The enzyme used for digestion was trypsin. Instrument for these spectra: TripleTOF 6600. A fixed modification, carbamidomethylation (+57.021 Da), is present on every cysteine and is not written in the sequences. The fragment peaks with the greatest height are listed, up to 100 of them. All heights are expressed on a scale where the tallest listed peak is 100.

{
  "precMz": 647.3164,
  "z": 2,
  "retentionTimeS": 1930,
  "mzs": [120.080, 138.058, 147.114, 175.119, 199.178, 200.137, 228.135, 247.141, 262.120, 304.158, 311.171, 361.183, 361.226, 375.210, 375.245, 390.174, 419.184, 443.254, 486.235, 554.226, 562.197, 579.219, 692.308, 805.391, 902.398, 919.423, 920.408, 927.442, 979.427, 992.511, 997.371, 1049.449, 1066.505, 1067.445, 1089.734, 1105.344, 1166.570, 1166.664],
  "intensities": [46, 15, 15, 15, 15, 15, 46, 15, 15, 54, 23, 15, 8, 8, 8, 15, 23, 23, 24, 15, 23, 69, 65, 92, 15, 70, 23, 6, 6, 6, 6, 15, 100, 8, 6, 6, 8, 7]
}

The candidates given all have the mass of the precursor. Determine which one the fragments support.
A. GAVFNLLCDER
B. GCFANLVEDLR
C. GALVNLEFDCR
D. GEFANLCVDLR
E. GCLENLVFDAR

Candidate A. Matched b and y ions per candidate: 10 for A, 1 for B, 1 for C, 1 for D and 3 for E.

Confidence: very high, 99%
Identified fragments: 175.119 -> y1; 304.158 -> y2; 419.184 -> y3; 579.219 -> y4; 692.308 -> y5; 805.391 -> y6; 919.423 -> y7; 1066.505 -> y8; 228.135 -> b3; 375.210 -> b4; 562.197 -> y4-NH3; 902.398 -> y7-NH3; 200.137 -> a3; 262.120 -> int. FN; 120.080 -> F immonium